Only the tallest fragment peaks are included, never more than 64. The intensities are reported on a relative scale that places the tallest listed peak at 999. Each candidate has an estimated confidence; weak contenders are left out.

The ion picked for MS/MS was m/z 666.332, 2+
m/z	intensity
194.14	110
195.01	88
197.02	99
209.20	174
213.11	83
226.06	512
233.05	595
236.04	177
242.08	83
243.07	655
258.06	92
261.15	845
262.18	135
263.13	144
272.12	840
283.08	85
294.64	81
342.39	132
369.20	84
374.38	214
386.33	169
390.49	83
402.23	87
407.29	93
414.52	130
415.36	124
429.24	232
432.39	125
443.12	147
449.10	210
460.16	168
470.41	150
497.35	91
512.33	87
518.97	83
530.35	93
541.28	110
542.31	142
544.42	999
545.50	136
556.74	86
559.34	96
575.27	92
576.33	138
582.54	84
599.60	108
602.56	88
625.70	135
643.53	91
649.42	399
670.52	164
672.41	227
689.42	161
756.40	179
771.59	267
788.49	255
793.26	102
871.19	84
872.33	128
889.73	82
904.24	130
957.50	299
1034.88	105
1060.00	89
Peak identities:
y2+ +PR 272.12
y3+ +N 386.33
y4+ +G 443.12
y5+ +T 544.42
y6+ +V 643.53
y7+ +L 756.40
b2+ +NQ 243.07
b3+ +W 429.24
b4+ +M[Oxidation] 576.33
b5+ +L 689.42
b6+ +V 788.49
y3-NH3+ 369.20
b2-NH3+ 226.06
b4-NH3+ 559.34
b5-NH3+ 672.41
Candidates, best first: {"NQWM[Oxidation]LVTGNPR": "confident, 99%"}
PTMs: oxidation on M4
Formula: C57H90N18O17S
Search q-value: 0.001
Precursor neutral mass: 1330.649 Da
Residues whose order the peaks leave open: N1-Q2, P10-R11

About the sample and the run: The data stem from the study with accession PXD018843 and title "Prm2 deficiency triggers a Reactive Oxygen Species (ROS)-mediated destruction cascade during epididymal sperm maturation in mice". Sample source (organism): Mus musculus. The study asks how loss of protamine 2 causes secondary sperm defects in mice. Epididymal sperm proteomes of Prm2-deficient, heterozygous and wild-type males were compared by label-free quantitative proteomics. Protease used: trypsin. For these measurements the instrument was LTQ Orbitrap Elite and fragmentation was done by CID. MS2 resolution: low (0.5 m/z tolerance).